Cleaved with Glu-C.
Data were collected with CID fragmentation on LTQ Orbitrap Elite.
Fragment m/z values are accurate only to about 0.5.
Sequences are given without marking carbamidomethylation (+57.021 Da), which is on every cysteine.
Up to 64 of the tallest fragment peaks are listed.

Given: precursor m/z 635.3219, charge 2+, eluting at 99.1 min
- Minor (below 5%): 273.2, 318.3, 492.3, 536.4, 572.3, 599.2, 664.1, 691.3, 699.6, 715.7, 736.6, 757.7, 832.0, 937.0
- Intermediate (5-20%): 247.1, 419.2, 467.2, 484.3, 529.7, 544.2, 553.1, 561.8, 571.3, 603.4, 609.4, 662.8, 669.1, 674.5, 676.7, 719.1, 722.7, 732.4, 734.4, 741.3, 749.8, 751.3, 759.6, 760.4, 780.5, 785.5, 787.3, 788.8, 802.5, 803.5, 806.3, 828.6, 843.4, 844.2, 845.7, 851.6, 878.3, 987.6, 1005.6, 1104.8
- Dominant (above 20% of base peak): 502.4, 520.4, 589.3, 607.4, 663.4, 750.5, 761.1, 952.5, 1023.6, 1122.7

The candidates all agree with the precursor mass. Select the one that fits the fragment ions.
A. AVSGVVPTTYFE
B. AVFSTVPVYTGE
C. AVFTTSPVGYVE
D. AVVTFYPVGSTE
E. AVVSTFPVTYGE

Option C: AVFTTSPVGYVE.

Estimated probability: 99%
Labelled peaks: 247.1 y2+, 467.2 y4+, 663.4 y6+, 750.5 y7+, 851.6 y8+, 952.5 y9+, 318.3 b3+, 419.2 b4+, 520.4 b5+, 607.4 b6+, 803.5 b8+, 1023.6 b10+, 1122.7 b11+, 732.4 y7-H2O+, 502.4 b5-H2O+, 589.3 b6-H2O+, 785.5 b8-H2O+, 1005.6 b10-H2O+, 1104.8 b11-H2O+, 492.3 a5+, 751.3 y7+ isotope